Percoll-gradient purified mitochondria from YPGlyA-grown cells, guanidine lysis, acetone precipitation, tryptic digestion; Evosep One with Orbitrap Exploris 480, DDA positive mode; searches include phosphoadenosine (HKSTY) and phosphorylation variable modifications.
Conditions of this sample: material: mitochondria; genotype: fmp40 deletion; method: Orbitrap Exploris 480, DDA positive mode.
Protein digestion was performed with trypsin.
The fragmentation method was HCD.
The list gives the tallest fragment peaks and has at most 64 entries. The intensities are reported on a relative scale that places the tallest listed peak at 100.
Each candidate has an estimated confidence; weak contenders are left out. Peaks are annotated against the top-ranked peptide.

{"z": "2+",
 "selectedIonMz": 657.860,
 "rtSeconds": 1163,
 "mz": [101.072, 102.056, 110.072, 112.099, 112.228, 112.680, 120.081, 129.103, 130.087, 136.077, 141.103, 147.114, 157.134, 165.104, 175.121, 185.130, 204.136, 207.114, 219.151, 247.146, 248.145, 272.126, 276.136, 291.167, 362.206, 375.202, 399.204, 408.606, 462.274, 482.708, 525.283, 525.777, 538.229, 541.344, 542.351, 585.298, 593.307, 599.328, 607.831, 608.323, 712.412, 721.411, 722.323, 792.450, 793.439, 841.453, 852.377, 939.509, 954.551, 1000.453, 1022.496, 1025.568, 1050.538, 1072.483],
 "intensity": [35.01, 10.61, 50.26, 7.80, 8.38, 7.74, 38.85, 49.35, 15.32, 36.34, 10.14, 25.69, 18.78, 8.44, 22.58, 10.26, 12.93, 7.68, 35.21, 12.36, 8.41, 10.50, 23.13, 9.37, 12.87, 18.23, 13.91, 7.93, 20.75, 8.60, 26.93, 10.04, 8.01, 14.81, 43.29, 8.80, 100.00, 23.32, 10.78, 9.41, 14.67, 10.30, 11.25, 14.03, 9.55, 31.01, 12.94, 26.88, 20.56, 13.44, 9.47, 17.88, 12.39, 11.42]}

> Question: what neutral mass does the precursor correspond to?
Neutral mass = 2 × (m/z − 1.00728) = 1313.705 Da.

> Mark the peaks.
175.121 [y(1)]; 462.274 [y(4)]; 599.328 [y(5)]; 712.412 [y(6)]; 841.453 [y(7)]; 954.551 [y(8)]; 1025.568 [y(9)]; 272.126 [b(3)-H2O]; 585.298 [b(6)-H2O]; 102.056 [imm E]; 110.072 [imm H]

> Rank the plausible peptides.
TSTALELHSTVR (98%)
Probable co-eluting peptide: VFQFAKPPHDK [z=2] - 147.114 [y(1)]; 247.146 [b(2)]; 375.202 [b(3)]; 593.307 [b(5)]; 721.411 [b(6)]; 939.509 [y(8)]